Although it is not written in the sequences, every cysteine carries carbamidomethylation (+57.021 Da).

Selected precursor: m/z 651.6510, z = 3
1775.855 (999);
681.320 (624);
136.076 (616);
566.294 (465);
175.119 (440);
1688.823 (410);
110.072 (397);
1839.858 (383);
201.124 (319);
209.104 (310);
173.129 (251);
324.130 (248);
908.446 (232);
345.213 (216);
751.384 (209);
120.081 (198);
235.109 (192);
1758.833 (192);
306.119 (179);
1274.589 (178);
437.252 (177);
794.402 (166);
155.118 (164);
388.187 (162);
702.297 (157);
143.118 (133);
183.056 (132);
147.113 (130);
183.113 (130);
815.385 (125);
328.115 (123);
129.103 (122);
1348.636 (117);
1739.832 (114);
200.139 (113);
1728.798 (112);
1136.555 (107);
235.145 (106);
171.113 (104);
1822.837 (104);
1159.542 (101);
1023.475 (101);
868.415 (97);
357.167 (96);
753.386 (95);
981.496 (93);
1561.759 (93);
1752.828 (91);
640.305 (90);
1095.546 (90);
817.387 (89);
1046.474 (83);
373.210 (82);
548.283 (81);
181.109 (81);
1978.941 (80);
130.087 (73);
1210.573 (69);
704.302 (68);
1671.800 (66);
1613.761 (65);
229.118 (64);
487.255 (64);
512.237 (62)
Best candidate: ISTM[Oxidation]RPDIDNIDEYVR 98%
Modifications: oxidation on M4
Mass error: +0.1 ppm
Intensity explained: 55%
Bonds covered: 11 of 15
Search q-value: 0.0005
Marked peaks: 136.076 [immonium Y], 173.129 [a2], 175.119 [y1], 183.113 [b2-H2O], 201.124 [b2], 229.118 [internal-DI], 437.252 [y3], 512.237 [y8²⁺], 548.283 [y4-H2O], 566.294 [y4], 681.320 [y5], 753.386 [b7-CH4SO], 794.402 [y6], 817.387 [b7], 908.446 [y7], 981.496 [b9-CH4SO], 1023.475 [y8], 1095.546 [b10-CH4SO], 1136.555 [y9], 1159.542 [b10], 1348.636 [y11], 1688.823 [y14-CH4SO], 1752.828 [y14], 1775.855 [y15-CH4SO], 1822.837 [y15-NH3], 1839.858 [y15]

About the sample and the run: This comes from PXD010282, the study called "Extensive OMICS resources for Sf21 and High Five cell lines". The study's record names Spodoptera frugiperda and Trichoplusia ni. Sample conditions: strain: Sf21; material: cells; extract: tryptic peptides, high pH reversed-phase prefractionated; method: MaxQuant Andromeda peak list, HCD FTMS. Proteolysis was carried out with trypsin. The software merged each recognised isotope cluster into one peak at charge 1.